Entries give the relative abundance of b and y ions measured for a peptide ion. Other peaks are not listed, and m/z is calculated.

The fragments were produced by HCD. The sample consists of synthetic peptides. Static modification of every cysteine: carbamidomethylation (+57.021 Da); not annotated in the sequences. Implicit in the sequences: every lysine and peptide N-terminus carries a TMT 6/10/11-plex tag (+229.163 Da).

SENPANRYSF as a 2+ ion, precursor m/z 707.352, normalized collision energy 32
166.086  800 y1
253.118  1801 y2
317.202  1899 b1
416.182  400 y3
446.245  4500 b2
499.764  6001 b7^2
560.288  10000 b3
572.283  800 y4
581.296  1400 b8^2
624.812  3201 b9^2
657.341  600 b4
686.326  1100 y5
728.378  4399 b5
757.363  700 y6
842.421  2200 b6
854.416  4800 y7
968.458  3999 y8
1097.501  1500 y9

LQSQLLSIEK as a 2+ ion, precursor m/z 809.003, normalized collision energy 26
343.254  10000 b1
376.276  10000 y1
705.434  10000 y4
799.488  10000 b5
818.518  10000 y5
912.572  10000 b6

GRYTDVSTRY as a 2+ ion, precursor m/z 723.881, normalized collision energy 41
182.081  1000 y1
338.182  1000 y2
411.719  6572 b5^2
439.230  1000 y3
443.293  1285 b2
461.253  571 b6^2
504.769  1428 b7^2
526.262  714 y4
555.293  714 b8^2
625.330  10000 y5
633.344  2285 b9^2
707.404  714 b4
740.357  714 y6
822.431  10000 b5
841.405  2285 y7
921.499  571 b6
1004.468  1428 y8
1008.531  857 b7
1109.579  2715 b8

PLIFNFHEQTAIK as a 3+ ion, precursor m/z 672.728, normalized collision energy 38
376.276  10000 y1
440.307  3101 b2
489.360  5298 y2
528.306  1600 y7^2
549.819  3101 b7^2
553.391  5698 b3
560.397  5298 y3
601.840  100 y8^2
614.340  3999 b8^2
661.445  6001 y4
678.369  2200 b9^2
700.460  3101 b4
728.893  500 b10^2
732.396  200 y10^2
764.411  300 b11^2
789.503  3799 y5
814.502  8101 b5
918.546  3601 y6
961.571  5801 b6
1055.605  700 y7
1098.630  300 b7

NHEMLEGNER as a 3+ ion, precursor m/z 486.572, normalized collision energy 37
175.119  2400 y1
241.140  3899 b2^2
304.162  300 y2
305.661  10000 b3^2
344.213  3701 b1
371.181  2000 b4^2
475.226  3999 y4
481.272  6802 b2
604.269  5498 y5
610.315  2900 b3
717.353  4500 y6
741.355  900 b4
848.393  3000 y7
977.436  600 y8

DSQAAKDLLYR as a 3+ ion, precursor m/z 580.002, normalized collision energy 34
175.119  3333 y1
564.350  4443 y4
587.827  10000 b7^2
644.369  3333 b8^2
697.404  2222 y10^2
700.911  3333 b9^2
782.443  2222 b10^2

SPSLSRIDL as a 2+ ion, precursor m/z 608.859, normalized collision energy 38
132.102  300 y1
247.129  1100 y2
317.202  5298 b1
360.213  100 y3
414.255  100 b2
429.256  4199 b6^2
450.761  200 y8^2
485.798  900 b7^2
501.287  1600 b3
516.314  200 y4
543.311  10000 b8^2
603.346  400 y5
614.371  2900 b4
701.403  900 b5
716.430  200 y6
803.462  400 y7
900.515  3501 y8